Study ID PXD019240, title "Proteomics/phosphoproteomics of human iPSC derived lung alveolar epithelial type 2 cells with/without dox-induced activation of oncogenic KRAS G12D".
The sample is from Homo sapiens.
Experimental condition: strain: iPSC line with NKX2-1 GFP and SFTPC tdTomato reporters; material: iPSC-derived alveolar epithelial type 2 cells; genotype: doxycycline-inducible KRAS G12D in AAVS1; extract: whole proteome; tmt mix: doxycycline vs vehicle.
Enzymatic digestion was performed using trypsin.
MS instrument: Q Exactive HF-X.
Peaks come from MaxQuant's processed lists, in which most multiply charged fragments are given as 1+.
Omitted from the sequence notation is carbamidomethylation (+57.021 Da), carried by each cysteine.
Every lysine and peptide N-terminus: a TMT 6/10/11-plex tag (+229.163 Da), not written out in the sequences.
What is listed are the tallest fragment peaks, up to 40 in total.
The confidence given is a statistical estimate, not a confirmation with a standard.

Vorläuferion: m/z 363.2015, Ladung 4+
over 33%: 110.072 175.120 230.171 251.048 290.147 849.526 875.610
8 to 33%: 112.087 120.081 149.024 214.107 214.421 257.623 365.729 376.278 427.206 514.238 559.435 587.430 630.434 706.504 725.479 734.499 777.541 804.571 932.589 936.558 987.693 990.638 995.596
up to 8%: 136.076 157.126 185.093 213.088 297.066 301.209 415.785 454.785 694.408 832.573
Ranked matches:
- KFDSSHDR (0.99)
Molecular formula: C57[13C]8H102N16[15N]2O19
Precursor error: -0.6 ppm
Matched intensity: 61%
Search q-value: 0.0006
Protein match: Peptidyl-prolyl cis-trans isomerase FKBP5 (FKBP5, Q13451)
Location: 66-73
Taxon: Homo sapiens
Precursor neutral mass: 1448.777 Da
Order taken from the database: none
Labelled peaks: imm. H at 110.072; imm. R-NH3 at 112.087; imm. F at 120.081; y1 at 175.120; y3(2+) at 214.107; cleaved tag at 230.171; y4(2+) at 257.623; y2 at 290.147; y3 at 427.206; y4 at 514.238; a1 at 559.435; b1 at 587.430; a2 at 706.504; b2 at 734.499; b3 at 849.526; b4 at 936.558